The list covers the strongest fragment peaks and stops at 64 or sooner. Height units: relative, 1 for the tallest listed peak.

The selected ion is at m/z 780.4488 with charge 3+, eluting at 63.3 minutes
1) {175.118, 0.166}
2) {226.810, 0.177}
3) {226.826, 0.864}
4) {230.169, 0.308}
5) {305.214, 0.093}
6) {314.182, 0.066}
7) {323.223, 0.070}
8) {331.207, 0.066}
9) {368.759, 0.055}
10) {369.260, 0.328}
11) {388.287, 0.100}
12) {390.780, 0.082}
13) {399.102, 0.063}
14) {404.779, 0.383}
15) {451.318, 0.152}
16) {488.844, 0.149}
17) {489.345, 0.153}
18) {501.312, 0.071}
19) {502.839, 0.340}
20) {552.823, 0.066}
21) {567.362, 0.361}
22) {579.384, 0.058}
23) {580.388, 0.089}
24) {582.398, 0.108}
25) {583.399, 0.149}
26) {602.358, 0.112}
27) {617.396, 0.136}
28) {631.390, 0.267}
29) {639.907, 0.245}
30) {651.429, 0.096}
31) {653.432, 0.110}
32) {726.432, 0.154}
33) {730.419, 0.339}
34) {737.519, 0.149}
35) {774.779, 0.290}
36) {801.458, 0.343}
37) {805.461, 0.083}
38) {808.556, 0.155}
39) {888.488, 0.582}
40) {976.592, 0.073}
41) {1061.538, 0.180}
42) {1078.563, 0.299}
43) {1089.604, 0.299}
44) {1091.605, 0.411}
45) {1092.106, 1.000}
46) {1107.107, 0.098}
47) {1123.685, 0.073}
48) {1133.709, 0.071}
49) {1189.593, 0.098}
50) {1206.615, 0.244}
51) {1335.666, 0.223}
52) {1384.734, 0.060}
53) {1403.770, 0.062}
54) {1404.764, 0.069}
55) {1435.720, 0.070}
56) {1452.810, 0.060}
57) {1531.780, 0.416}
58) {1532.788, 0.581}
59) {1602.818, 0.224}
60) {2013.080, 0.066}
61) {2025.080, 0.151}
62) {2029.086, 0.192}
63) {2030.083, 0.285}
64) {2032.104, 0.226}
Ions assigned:
| m/z | ion |
|---|---|
| 888.488 | y10+ |
| 1532.788 | y15+ isotope |
| 1531.780 | y15+ |
| 404.779 | b2++ |
| 567.362 | b5++ |
| 801.458 | y9+ |
| 502.839 | b4++ |
| 730.419 | y8+ |
| 369.260 | b1++ |
| 1078.563 | y11+ |
| 774.779 | parent-NH3+++ |
| 631.390 | b6++ |
| 1206.615 | y12+ |
| 1602.818 | y16+ |
| 1335.666 | y13+ |
| 1061.538 | y11-NH3+ |
| 175.118 | y1+ |
| 808.556 | b2+ |
| 726.432 | b7++ |
| 737.519 | b1+ |
| 602.358 | y6+ |
| 1189.593 | y12-NH3+ |
| 305.214 | intact tag |
| 805.461 | b9++ |
| 501.312 | y5+ |
| 1133.709 | b5+ |
| 314.182 | y3-NH3+ |
| 331.207 | y3+ |
Proposed sequence: [+304.2071]-K[+304.2071]APVEQW[+3.9949]SAGATGLGVR [0.90]
Explained intensity: 51%
Bond coverage: 12 of 16
Neutral mass: 2338.325 Da
Order not shown by the fragments: P3-V4, G10-A11, G13-L14, G15-V16

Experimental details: The protein sample was treated with trypsin for digestion. Tandem mass spectra were obtained on Orbitrap Fusion Lumos.